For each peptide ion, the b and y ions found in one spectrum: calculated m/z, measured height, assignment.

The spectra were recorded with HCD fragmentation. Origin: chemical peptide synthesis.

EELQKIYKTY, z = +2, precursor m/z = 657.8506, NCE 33
182.081	529	y1
259.092	999	b2
283.129	929	y2
372.177	180	b3
411.224	400	y3
500.235	130	b4
528.808	190	y8^2
567.314	320	b9^2
574.287	290	y4
593.329	50	y9^2
628.330	90	b5
687.371	130	y5
741.414	420	b6
815.466	390	y6
904.477	210	b7
943.525	160	y7
1032.572	80	b8
1056.609	170	y8

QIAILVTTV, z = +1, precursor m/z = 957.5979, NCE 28
219.134	30	y2
242.150	300	b2
313.187	639	b3
320.182	80	y3
419.250	40	y4
426.271	999	b4
532.334	70	y5
539.355	689	b5
638.424	420	b6
645.418	30	y6
739.471	120	b7
840.519	40	b8

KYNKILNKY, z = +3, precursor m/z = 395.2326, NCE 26
136.074	999	immonium Y
182.081	480	y1
267.655	20	b4^2
269.155	100	y4^2
292.166	20	b2
310.176	150	y2
324.197	160	b5^2
325.697	110	y5^2
380.739	30	b6^2
389.745	50	y6^2
406.208	170	b3
424.219	330	y3
437.761	50	b7^2
446.766	240	y7^2
501.808	170	b8^2
528.298	999	y8^2
534.303	470	b4
537.303	979	y4
647.388	40	b5
650.387	160	y5
760.472	30	b6
778.482	60	y6
874.515	90	b7
892.525	80	y7

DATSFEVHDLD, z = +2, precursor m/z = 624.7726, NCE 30
134.045	120	y1
187.071	999	b2
247.129	130	y2
288.119	450	b3
437.701	100	y7^2
481.217	220	y8^2
499.215	969	y4
531.741	90	y9^2
598.283	450	y5
727.326	440	y6
874.394	889	y7
961.426	819	y8
1002.416	150	b9
1062.474	470	y9

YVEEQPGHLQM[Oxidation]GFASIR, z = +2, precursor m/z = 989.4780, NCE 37
175.119	394	y1
263.139	999	b2
288.203	105	y2
375.235	158	y3
392.182	486	b3
446.272	158	y4
521.224	197	b4
588.303	79	y10^2
593.341	79	y5
616.814	39	y11^2
649.283	53	b5
650.362	368	y6
665.340	184	y12^2
746.336	13	b6
797.397	92	y7
925.456	131	y8
940.416	66	b8
1038.540	118	y9
1053.500	39	b9
1175.599	26	y10
1232.620	39	y11
1329.673	158	y12
1457.732	13	y13

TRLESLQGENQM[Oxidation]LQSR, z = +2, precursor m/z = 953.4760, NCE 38
175.119	777	y1
258.156	333	b2
262.151	250	y2
390.210	111	y3
500.283	527	b4
503.294	278	y4
587.315	83	b5
628.815	194	b11^2
700.399	222	b6
828.457	833	b7
885.479	111	b8
1014.521	999	b9
1078.495	83	y9
1128.564	250	b10
1256.623	278	b11

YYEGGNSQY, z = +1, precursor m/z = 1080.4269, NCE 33
182.081	97	y1
310.140	390	y2
327.134	999	b2
397.172	231	y3
456.177	512	b3
513.198	146	b4
570.219	134	b5
625.258	171	y6
684.262	280	b6
771.294	475	b7
899.353	146	b8

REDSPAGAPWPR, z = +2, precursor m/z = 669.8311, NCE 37
175.119	300	y1
272.172	270	y2
286.151	120	b2
328.654	30	b6^2
357.164	90	b7^2
392.683	60	b8^2
401.178	999	b3
441.209	90	b9^2
488.210	120	b4
555.304	170	y4
626.341	60	y5
656.300	30	b6
683.362	110	y6
713.321	250	b7
754.399	70	y7
784.358	629	b8
851.452	370	y8
881.411	50	b9
938.484	889	y9
1053.511	200	y10
1067.490	240	b10
1164.543	80	b11
1182.554	220	y11

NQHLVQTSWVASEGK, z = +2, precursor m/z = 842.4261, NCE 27
147.113	10	y1
204.134	140	y2
243.109	50	b2
333.177	60	y3
380.168	400	b3
420.209	160	y4
491.246	230	y5
493.252	410	b4
547.773	10	b9^2
590.314	110	y6
592.320	280	b5
597.307	20	b10^2
720.379	140	b6
721.375	999	y13^2
776.394	90	y7
785.405	60	y14^2
821.426	20	b7
863.426	120	y8
908.458	60	b8
964.473	230	y9
1092.532	340	y10
1094.538	10	b9
1191.600	509	y11
1193.606	130	b10
1264.643	70	b11
1304.684	260	y12
1351.675	20	b12
1441.743	80	y13

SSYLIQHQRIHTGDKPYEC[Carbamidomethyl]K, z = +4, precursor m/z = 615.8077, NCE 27
175.071	250	b2
307.143	125	y2
338.135	187	b3
348.655	250	y5^2
451.219	125	b4
544.603	62	y13^3
588.976	187	b15^3
590.290	187	y14^3
632.976	250	y15^3
670.671	749	y16^3
696.302	250	y5
708.365	874	y17^3
718.696	125	b18^3
762.720	999	y18^3
791.730	187	y19^3
818.913	125	b14^2
882.961	125	b15^2

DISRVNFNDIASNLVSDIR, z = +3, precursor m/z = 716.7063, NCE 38
175.119	160	y1
229.118	100	b2
288.203	999	y2
316.150	20	b3
403.230	50	y3
416.719	20	b7^2
472.251	100	b4
473.741	10	b8^2
490.262	190	y4
531.254	90	b9^2
571.320	60	b5
589.330	350	y5
685.363	160	b6
702.414	140	y6
816.457	100	y7
832.431	100	b7
903.489	290	y8
946.474	110	b8
960.500	20	y17^2
974.527	370	y9
1061.501	899	b9
1087.611	30	y10
1174.585	50	b10
1202.638	20	y11
1245.622	30	b11
1332.654	10	b12
1446.697	20	b13

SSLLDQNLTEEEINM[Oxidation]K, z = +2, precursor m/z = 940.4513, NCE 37
147.113	155	y1
175.071	289	b2
288.155	821	b3
294.148	555	y2
401.239	155	b4
408.191	999	y3
516.266	133	b5
521.275	400	y4
644.325	44	b6
650.318	266	y5
740.335	44	y12^2
758.368	44	b7
779.360	222	y6
871.452	44	b8
908.403	178	y7
1009.451	289	y8
1122.535	89	y9
1236.578	67	y10
1479.663	22	y12